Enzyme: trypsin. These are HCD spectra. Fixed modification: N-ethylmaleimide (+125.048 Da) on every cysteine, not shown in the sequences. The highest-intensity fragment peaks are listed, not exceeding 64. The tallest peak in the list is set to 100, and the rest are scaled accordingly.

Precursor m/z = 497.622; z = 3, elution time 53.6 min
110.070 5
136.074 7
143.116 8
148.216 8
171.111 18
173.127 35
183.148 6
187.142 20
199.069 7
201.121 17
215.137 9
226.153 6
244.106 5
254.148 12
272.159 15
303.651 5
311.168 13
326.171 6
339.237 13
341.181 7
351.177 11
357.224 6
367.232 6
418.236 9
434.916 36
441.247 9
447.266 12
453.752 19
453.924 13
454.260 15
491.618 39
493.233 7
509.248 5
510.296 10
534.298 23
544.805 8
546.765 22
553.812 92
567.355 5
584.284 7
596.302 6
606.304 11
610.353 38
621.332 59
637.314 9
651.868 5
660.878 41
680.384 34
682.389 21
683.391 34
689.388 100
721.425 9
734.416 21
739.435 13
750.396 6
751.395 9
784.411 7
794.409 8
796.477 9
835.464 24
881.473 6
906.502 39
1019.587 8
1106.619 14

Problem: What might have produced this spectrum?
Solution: LGTISIATLSSGSRK
Confidence: high

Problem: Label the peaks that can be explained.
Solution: 689.388 is y14++; 553.812 is y11++; 621.332 is y6+; 660.878 is y13++; 906.502 is y9+; 491.618 is parent-H2O+++; 610.353 is y12++; 173.127 is int. IS-CO; 680.384 is y14-H2O++; 835.464 is y8+; 534.298 is y5+; 734.416 is y7+; 187.142 is int. TI-CO; 453.752 is y9++; 171.111 is b2+; 201.121 is int. IS; 272.159 is b3+; 454.260 is b5-H2O+; 1106.619 is y11+; 739.435 is b8-H2O+; 311.168 is y6++; 254.148 is b3-H2O+; 447.266 is y4+; 510.296 is y10++; 215.137 is int. TI; 418.236 is y8++; 143.116 is a2+; 1019.587 is y10+; 544.805 is y11-H2O++; 367.232 is b4-H2O+; 651.868 is y13-H2O++; 567.355 is b6-H2O+

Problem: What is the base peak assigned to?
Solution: m/z 689.388: y14++, the last 14 residues (GTISIATLSSGSRK), charge 2+.

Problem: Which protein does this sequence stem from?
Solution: Transcription factor IIIC 90kDa subunit N-terminal domain-containing protein (AAT19DRAFT_8812, A0A2T0AIC3, Rhodotorula toruloides), residues 359 to 373 (shared; other genes: 2).

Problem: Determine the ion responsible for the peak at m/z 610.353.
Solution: m/z 610.353 is due to y12++, that is, the last 12 residues (ISIATLSSGSRK), charge 2+.

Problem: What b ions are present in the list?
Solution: b2 and b3.